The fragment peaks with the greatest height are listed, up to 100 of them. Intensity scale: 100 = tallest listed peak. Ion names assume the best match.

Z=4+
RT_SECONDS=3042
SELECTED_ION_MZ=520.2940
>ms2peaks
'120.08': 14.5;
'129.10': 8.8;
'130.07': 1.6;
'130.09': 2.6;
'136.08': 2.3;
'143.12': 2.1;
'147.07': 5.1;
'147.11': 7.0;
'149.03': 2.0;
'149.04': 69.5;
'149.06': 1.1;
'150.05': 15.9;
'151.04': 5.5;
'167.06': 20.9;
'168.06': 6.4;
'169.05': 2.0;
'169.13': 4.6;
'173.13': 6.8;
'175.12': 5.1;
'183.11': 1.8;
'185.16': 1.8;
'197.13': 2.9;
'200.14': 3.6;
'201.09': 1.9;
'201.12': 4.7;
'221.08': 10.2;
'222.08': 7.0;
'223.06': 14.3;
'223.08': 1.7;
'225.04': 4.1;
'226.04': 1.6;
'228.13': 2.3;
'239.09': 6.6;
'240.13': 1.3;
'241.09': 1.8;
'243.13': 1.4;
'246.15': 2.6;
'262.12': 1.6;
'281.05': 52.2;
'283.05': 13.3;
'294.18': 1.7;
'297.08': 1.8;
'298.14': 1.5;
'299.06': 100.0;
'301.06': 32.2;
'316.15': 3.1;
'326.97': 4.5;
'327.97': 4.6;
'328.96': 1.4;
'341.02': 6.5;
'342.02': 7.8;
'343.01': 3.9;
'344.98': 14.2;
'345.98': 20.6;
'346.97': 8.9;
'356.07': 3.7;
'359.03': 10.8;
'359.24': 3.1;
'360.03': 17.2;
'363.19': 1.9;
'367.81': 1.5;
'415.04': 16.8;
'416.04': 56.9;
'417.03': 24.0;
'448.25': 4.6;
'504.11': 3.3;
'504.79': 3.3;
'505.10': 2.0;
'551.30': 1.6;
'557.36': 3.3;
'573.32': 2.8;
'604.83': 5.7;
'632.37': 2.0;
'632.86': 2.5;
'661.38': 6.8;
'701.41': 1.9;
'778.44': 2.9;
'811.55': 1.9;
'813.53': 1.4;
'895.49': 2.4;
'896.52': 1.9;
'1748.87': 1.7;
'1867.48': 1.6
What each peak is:
- 147.11: y1
- 363.19: y3
- 573.32: y5
- 701.41: y6
- 895.49: y8
- 448.25: y8++
- 504.79: y9++
- 604.83: y11++
- 661.38: y12++
- 316.15: b3
- 129.10: y1-H2O
- 130.09: y1-NH3
- 298.14: b3-H2O
- 201.12: a2
Suggested sequence: LDSLQSLLAEIHGKPISEK (85%)
Modified residues: none | Calculated mass: 2077.1419 Da | Intensity explained: 8% | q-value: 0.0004

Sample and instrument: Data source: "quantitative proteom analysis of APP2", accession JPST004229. Origin (species): Arabidopsis thaliana. Enzymatic digestion was performed using trypsin. Acquisition details: instrument Orbitrap Exploris 480, fragmentation HCD.